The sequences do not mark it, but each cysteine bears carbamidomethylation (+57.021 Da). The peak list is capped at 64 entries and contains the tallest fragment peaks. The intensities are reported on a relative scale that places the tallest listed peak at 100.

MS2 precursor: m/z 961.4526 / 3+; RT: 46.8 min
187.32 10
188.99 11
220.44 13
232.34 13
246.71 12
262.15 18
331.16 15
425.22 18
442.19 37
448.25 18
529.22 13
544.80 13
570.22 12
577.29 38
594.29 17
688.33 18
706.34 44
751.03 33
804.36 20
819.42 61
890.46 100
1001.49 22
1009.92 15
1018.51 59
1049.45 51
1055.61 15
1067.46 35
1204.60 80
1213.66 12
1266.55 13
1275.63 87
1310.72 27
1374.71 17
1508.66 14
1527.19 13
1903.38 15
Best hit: GTGVGATDYSGTPSEQVAWQALEESVSR [fairly confident, 90%]
Modifications: none
Molecular formula: C122H188N34O47
Mass error: -0.2 ppm
From protein: Altered inheritance of mitochondria protein 21 (CTHT_0042770, G0SAM1)
Species: Chaetomium thermophilum
Precursor neutral mass: 2881.336 Da
Marked peaks:
262.15 y2
448.25 y4
577.29 y5
706.34 y6
819.42 y7
890.46 y8
1018.51 y9
1204.60 y10
1275.63 y11
1374.71 y12
1067.46 b12
1508.66 b16
688.33 y6-H2O
1001.49 y9-NH3
594.29 y10-NH3²⁺
425.22 b6-H2O
1049.45 b12-H2O
442.19 int(PSEQ)

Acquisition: Organism: Thermochaetoides thermophila. Experimental condition: material: purified mitochondrial complex I. Digested with trypsin. The mass spectrometer used was Orbitrap Fusion Lumos, with HCD as the fragmentation method.